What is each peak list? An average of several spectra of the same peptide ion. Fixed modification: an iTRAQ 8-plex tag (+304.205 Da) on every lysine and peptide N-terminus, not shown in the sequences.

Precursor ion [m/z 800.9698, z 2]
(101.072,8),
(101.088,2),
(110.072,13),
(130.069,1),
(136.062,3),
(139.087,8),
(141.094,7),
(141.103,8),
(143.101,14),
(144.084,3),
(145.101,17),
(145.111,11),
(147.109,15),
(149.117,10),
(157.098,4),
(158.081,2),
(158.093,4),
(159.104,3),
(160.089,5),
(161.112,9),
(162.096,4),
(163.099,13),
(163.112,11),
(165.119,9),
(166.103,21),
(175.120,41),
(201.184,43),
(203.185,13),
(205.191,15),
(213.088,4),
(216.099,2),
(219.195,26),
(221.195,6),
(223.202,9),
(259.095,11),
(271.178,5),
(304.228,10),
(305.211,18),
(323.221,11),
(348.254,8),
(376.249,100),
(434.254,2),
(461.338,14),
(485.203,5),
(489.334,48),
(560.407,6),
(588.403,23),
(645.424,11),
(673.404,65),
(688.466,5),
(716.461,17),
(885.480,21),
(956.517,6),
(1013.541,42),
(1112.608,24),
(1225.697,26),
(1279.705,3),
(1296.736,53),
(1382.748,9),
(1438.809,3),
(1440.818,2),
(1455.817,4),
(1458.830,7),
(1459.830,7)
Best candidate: ALVGAPDGSQIIR
Match confidence: almost certain
Modified residues: only the fixed ones; Molecular formula: C63[13C]7H121N20[15N]O21; Theoretical neutral mass: 1599.9251 Da; Backbone bonds with an ion: 7 of 12; Source protein: Porphobilinogen deaminase (hemC, P06983); Position in protein: 261-273; Taxon: Escherichia coli
Fragment annotation:
| m/z | ion |
|---|---|
| 101.072 | imm. Q |
| 157.098 | VG internal |
| 158.093 | y1-NH3 |
| 175.120 | y1 |
| 213.088 | PD internal |
| 216.099 | SQ internal |
| 271.178 | y2-NH3 |
| 305.211 | intact tag |
| 348.254 | a1 |
| 376.249 | b1 |
| 461.338 | a2 |
| 485.203 | PDGSQ internal |
| 489.334 | b2 |
| 560.407 | a3 |
| 588.403 | b3 |
| 645.424 | b4 |
| 673.404 | y6 |
| 688.466 | a5 |
| 716.461 | b5 |
| 885.480 | y8 |
| 956.517 | y9 |
| 1013.541 | y10 |
| 1112.608 | y11 |
| 1225.697 | y12 |

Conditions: The sample was obtained from Escherichia coli. Note that fragmentation was by HCD.